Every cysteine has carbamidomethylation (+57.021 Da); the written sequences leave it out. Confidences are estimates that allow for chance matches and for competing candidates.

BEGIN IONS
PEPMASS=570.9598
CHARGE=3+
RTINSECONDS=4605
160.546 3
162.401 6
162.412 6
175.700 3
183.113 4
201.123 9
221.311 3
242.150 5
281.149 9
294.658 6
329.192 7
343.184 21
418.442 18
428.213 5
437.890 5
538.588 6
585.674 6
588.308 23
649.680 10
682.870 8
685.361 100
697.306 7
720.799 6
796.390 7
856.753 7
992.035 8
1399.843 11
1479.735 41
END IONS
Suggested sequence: DALQIEEVQPPASGTR [0.60]
Interpreted peaks: internal LQ at 242.150, y6++ at 294.658, y7++ at 343.184, b4 at 428.213, y6 at 588.308, y7 at 685.361, y8-NH3 at 796.390

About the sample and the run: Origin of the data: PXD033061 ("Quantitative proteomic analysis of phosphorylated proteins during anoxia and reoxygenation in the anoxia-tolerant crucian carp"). The material is from Carassius carassius. Experimental condition: material: brain; extract: phosphopeptides (TiO2 enrichment). The proteins underwent trypsin digestion. MS instrument: Q Exactive.